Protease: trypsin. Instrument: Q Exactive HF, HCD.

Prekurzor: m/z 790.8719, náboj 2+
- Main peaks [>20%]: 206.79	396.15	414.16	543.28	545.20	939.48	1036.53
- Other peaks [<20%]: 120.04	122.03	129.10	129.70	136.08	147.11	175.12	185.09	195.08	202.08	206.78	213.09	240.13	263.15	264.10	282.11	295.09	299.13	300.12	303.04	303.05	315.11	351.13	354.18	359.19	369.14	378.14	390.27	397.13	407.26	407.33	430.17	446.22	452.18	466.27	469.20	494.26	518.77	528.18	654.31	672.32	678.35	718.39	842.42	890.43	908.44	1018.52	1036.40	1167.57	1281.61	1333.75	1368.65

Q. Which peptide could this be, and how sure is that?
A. DPSNMPPGIEPSPDK
Reliability: 0.99
Other possibilities: none found

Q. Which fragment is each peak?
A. 129.10 = y1-H2O; 147.11 = y1; 185.09 = a2; 195.08 = b2-H2O; 202.08 = internal-SN; 213.09 = b2; 282.11 = b3-H2O; 299.13 = internal-PSN; 300.12 = b3; 359.19 = y3; 396.15 = b4-H2O; 397.13 = b4-NH3; 414.16 = b4; 430.17 = internal-PSNM; 446.22 = y4; 494.26 = internal-PPGIE; 518.77 = y10++; 528.18 = b5-NH3; 543.28 = y5; 545.20 = b5; 654.31 = y6-H2O; 672.32 = y6; 842.42 = y8; 939.48 = y9; 1018.52 = y10-H2O; 1036.53 = y10; 1167.57 = y11; 1281.61 = y12; 1368.65 = y13

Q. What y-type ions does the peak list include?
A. y1, y3, y4, y5, y6, y8, y9, y10, y11, y12 and y13.

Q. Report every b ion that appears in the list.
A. b2, b3, b4 and b5.

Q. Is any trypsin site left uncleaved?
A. No missed sites.